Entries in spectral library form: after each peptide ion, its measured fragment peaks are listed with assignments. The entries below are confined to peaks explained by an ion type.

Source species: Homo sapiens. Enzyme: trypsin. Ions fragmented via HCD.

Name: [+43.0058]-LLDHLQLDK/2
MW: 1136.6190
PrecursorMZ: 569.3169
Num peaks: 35
129.1024 100 a1
130.0865 35 y1-NH3
147.1131 44 y1
157.0975 48 b1
225.0988 8 internal DH-CO
242.1504 14 internal LQ
244.1295 17 y2-H2O
245.1139 6 y2-NH3
251.1506 11 internal HL
253.0935 24 internal DH
262.1401 49 y2
270.1819 8 b2
366.1775 37 internal LDH
375.2244 24 y3
377.2166 27 y6++
379.2091 7 internal HLQ
434.7301 18 y7++
479.2618 19 internal LDHL
482.2677 5 y8-H2O++
485.2719 11 y4-H2O
486.2553 17 y4-NH3
491.2723 19 y8++
492.2930 5 internal HLQL
494.2388 27 internal DHLQ
494.2750 11 a4
503.2828 30 y4
522.2673 21 b4
560.8038 8 precursor-NH3++
616.3672 33 y5
635.3541 15 b5
746.3841 7 b6-NH3
753.4257 33 y6
763.4099 12 b6
868.4536 46 y7
981.5377 16 y8
P(correct): 99%

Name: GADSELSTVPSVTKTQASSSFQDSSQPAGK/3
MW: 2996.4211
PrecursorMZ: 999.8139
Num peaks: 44
101.0715 2 a2
203.0661 1 internal DS
204.1346 5 y2
217.0822 3 internal SE
244.0926 2 b3
284.1612 3 internal VPS
331.1254 3 b4
372.2241 27 y4
432.1721 2 a5
442.1568 9 b5-H2O
460.1686 12 b5
513.3050 2 internal PSVTK
545.2590 3 a6
555.2422 9 b6-H2O
573.2513 12 b6
642.2741 2 b7-H2O
660.2832 8 b7
674.3478 5 y7
743.3193 6 b8-H2O
761.3323 2 b8
789.3729 6 y8
842.3904 18 b9-H2O
860.4043 8 b9
917.4296 5 y9
927.9438 6 y18++
958.4636 2 b20-H2O++
994.1401 2 precursor-NH3+++
1020.9874 1 y20++
1021.4891 3 y20++ isotope
1060.5164 5 y21-H2O++
1061.0138 9 y21-NH3++
1064.4980 5 y10
1069.5214 100 y21++
1119.0603 14 y22++
1151.5365 5 y11
1169.5818 11 y23++
1204.5931 2 y24-NH3++
1213.0980 28 y24++
1238.5502 5 y12
1261.1102 2 y25-NH3++
1269.6343 16 y25++
1325.5897 8 y13
1377.6654 2 y27++
1396.6272 3 y14
P(correct): 99%

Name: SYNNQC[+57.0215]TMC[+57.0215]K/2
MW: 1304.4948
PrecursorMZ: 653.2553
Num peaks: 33
129.1026 9 y1-H2O
130.0865 7 y1-NH3
133.0436 4 C(cam) immonium
136.0760 27 Y immonium
147.1131 14 y1
201.0990 2 internal NN-CO
223.1083 100 a2
229.0929 5 internal NN
243.1091 1 internal NQ
251.1032 15 b2
278.1145 4 internal YN
289.1339 4 y2-H2O
290.1179 2 y2-NH3
292.0794 3 internal MC[+57.0215]
307.1443 28 y2
357.1524 4 internal NNQ
365.1464 3 b3
393.1279 2 internal C[+57.0215]TM
438.1851 15 y3
462.1628 3 b4-NH3
479.1890 3 b4
517.1835 1 internal NNQC[+57.0215]
539.2322 16 y4
590.2230 3 b5-NH3
607.2479 1 b5
699.2629 29 y5
809.3120 2 y6-H2O
810.2966 11 y6-NH3
827.3215 11 y6
924.3421 4 y7-NH3
941.3657 18 y7
1038.3843 14 y8-NH3
1055.4084 27 y8
P(correct): 99%

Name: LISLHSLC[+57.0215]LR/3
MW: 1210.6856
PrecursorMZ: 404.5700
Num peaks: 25
110.0719 100 H immonium
158.0930 6 y1-NH3
173.1290 49 internal IS-CO
175.1195 23 y1
183.1135 5 internal IS-H2O
199.1811 91 a2
201.1238 19 internal IS
207.0887 2 internal HS-H2O
223.1562 3 internal LH-CO
225.0988 16 internal HS
227.1759 8 b2
251.1509 11 internal LH
271.1771 4 y2-NH3
288.2038 12 y2
296.1978 3 b3-H2O
320.1728 26 internal SLH-H2O
338.1830 15 internal SLH
384.2039 15 y6-H2O++
393.2097 16 y6++
425.2174 4 internal SLHS
448.2354 8 y3
561.3199 28 y4
648.3516 84 y5
767.4016 4 y6-H2O
785.4114 23 y6
P(correct): 99%